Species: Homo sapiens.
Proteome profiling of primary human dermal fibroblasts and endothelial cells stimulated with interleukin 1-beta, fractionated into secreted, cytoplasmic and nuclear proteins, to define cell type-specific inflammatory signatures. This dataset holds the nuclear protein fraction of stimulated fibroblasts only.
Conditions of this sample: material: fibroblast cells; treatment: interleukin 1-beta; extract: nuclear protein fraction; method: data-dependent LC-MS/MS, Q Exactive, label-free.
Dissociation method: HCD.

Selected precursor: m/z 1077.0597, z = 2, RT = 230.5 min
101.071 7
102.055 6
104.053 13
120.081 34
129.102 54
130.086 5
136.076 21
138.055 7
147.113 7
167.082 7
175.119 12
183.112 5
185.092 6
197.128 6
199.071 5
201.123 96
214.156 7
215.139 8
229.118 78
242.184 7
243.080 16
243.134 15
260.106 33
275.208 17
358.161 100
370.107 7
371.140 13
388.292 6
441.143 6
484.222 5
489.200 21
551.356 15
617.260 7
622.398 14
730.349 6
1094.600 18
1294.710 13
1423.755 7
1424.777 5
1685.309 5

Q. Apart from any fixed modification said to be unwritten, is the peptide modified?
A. None to report.

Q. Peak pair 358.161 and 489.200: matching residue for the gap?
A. The separation is 131.039, consistent with methionine (M) at residue mass 131.040.

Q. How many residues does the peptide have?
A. Its length is 18 residues.

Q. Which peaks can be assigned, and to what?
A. 358.161 is b3, 201.123 is a2, 229.118 is b2, 129.102 is y1-H2O, 260.106 is internal MQ, 136.076 is Imm-Y, 489.200 is b4, 1094.600 is y9, 275.208 is y2, 551.356 is y4, 243.134 is internal LE, 622.398 is y5, 1294.710 is y11, 104.053 is Imm-M, 215.139 is internal LT, 1423.755 is y12, 101.071 is Imm-Q, 147.113 is y1, 617.260 is b5, 242.184 is internal LK, 197.128 is internal LT-H2O, 102.055 is Imm-E, 388.292 is y3, 730.349 is b6, 130.086 is y1-NH3

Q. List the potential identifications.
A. DLEMQIESLTEELAYLKK, probability 99%

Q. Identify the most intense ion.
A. The identity of the m/z 358.161 peak is b3: the first 3 residues (DLE), charge 1+.

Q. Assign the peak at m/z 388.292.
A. The annotation at m/z 388.292 is y3, which stands for the last 3 residues (LKK), charge 1+.